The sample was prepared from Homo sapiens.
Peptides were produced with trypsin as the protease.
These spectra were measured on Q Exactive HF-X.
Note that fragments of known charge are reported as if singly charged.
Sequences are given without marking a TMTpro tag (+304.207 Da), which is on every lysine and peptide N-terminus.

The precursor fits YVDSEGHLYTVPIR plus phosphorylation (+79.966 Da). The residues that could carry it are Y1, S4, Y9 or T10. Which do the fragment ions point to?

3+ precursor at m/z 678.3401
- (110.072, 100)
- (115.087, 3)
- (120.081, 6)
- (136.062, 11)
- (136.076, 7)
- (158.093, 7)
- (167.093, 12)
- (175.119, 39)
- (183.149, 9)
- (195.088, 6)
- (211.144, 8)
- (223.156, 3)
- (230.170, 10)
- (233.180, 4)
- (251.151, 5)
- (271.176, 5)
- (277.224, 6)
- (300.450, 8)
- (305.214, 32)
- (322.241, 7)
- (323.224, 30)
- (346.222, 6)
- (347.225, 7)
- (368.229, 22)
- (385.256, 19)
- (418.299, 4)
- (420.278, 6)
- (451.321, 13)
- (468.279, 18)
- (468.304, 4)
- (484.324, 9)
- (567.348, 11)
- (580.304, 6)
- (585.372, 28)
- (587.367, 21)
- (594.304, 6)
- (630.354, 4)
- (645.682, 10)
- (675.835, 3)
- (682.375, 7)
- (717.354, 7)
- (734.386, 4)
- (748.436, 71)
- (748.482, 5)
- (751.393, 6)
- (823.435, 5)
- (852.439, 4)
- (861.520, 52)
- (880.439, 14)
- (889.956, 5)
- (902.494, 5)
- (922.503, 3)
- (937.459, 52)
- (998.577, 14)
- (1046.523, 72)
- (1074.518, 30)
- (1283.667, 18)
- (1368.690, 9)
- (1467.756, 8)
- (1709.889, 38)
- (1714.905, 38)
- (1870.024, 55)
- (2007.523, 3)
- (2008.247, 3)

The fragment evidence, b(1) at 468.279, b(2) at 567.348 and b(3) at 682.375, agrees with S4 but not with Y1. The observation of y(6) at 748.436, y(7) at 861.520 and y(8) at 998.577 is consistent with S4 and inconsistent with Y9. The ions y(5) at 585.372, y(6) at 748.436 and y(7) at 861.520 fit S4 and not T10. YVDS[+79.9663]EGHLYTVPIR, with S4 as the site.

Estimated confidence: almost certain
Matched peaks: immonium H = 110.07 | immonium Y = 136.08 | y(1)-NH3 = 158.09 | internal GH-CO = 167.09 | y(1) = 175.12 | internal PI-CO = 183.15 | internal GH = 195.09 | internal PI = 211.14 | internal HL-CO = 223.16 | internal HL = 251.15 | y(2)-NH3 = 271.18 | intact tag = 305.21 | y(3)-NH3 = 368.23 | y(3) = 385.26 | b(1) = 468.28 | y(4) = 484.32 | b(2) = 567.35 | y(5) = 585.37 | b(8)-H3PO4^2 = 594.30 | p-H3PO4^3 = 645.68 | b(9)-H3PO4^2 = 675.84 | b(3) = 682.38 | y(13)-H3PO4^2 = 734.39 | y(6) = 748.44 | b(4)-H3PO4 = 751.39 | y(7) = 861.52 | b(5)-H3PO4 = 880.44 | b(6)-H3PO4 = 937.46 | y(8) = 998.58 | b(7)-H3PO4 = 1074.52 | y(12)-H3PO4 = 1368.69 | y(13)-H3PO4 = 1467.76